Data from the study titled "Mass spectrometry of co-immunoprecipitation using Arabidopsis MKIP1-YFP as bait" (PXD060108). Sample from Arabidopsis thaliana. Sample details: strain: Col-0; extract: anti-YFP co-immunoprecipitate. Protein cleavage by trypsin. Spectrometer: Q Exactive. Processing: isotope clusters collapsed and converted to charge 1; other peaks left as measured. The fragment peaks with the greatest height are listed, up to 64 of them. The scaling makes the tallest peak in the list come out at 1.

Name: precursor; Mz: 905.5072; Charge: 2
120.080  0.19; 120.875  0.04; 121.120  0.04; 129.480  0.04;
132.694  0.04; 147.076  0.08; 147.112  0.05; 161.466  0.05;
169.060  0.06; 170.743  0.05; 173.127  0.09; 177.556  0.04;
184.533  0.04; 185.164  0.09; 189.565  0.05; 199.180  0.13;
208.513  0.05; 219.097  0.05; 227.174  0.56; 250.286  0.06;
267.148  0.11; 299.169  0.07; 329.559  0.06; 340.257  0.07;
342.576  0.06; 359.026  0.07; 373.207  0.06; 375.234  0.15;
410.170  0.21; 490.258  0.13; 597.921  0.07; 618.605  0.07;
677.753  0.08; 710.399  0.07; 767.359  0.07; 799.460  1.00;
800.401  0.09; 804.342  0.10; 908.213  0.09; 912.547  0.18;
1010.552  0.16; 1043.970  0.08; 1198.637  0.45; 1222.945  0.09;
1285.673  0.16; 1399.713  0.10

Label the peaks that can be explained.
375.234 [y3], 490.258 [y4], 799.460 [y7], 912.547 [y8], 1198.637 [y11], 1285.673 [y12], 1399.713 [y13], 227.174 [b2], 340.257 [b3], 1010.552 [y9-NH3], 199.180 [a2], 299.169 [int. IAN]

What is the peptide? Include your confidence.
LLIANSGNDLPVIDLSR, probability 99%

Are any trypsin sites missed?
No site was missed.

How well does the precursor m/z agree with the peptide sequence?
That is an error of +0.1 ppm, since the calculated m/z is 905.5071.

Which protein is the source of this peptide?
Damage-control phosphatase At2g17340 (At2g17340, Q949P3), residues 284 to 300 (not unique: other genes encoding it, 3).

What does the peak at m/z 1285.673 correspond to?
mz=1285.673; ion=y12; description=the last 12 residues (SGNDLPVIDLSR), charge 1+